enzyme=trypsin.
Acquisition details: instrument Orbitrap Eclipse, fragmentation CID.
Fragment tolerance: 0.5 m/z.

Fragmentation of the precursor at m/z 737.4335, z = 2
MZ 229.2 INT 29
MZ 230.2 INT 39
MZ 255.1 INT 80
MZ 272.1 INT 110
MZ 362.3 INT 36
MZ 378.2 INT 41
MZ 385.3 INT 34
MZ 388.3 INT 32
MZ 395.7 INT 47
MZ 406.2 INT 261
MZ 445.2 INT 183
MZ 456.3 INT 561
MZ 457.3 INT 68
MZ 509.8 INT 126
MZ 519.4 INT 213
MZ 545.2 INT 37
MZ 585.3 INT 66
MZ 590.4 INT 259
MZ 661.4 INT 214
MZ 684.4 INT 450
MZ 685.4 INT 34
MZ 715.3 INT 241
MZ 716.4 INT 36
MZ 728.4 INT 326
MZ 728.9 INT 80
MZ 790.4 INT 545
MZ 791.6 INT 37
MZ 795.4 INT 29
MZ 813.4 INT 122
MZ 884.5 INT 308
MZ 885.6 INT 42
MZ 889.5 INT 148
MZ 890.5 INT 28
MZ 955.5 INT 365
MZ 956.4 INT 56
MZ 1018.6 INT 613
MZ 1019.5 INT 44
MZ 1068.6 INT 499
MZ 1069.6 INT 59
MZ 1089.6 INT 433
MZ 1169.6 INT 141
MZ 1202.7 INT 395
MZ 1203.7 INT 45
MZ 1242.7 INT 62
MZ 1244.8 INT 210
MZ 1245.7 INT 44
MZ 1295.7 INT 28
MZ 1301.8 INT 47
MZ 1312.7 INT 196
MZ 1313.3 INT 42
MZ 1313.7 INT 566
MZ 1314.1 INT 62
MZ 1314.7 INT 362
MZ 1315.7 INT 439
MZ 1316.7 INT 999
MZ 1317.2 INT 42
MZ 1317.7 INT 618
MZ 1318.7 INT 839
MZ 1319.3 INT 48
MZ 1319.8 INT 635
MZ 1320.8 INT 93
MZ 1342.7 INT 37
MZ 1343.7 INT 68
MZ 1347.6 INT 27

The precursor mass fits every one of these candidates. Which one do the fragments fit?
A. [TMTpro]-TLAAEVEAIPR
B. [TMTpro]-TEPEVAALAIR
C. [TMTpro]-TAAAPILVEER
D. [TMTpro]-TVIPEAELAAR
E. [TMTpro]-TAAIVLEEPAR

A, that is, [TMTpro]-TLAAEVEAIPR. Matched ions (b and y): 18 for A, 3 for B, 3 for C, 3 for D and 4 for E.

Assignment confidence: very high, 99%
Fragment matches: [(272.1, "y_2"), (385.3, "y_3"), (456.3, "y_4"), (585.3, "y_5"), (684.4, "y_6"), (813.4, "y_7"), (884.5, "y_8"), (955.5, "y_9"), (1068.6, "y_10"), (406.2, "b_1"), (519.4, "b_2"), (590.4, "b_3"), (661.4, "b_4"), (790.4, "b_5"), (889.5, "b_6"), (1018.6, "b_7"), (1089.6, "b_8"), (1202.7, "b_9"), (255.1, "y_2-NH3"), (795.4, "y_7-H2O"), (378.2, "a_1"), (728.4, "p-H2O++"), (457.3, "y_4 isotope"), (685.4, "y_6 isotope"), (791.6, "b_5 isotope"), (885.6, "y_8 isotope"), (890.5, "b_6 isotope"), (956.4, "y_9 isotope"), (1019.5, "b_7 isotope"), (1069.6, "y_10 isotope"), (1203.7, "b_9 isotope")]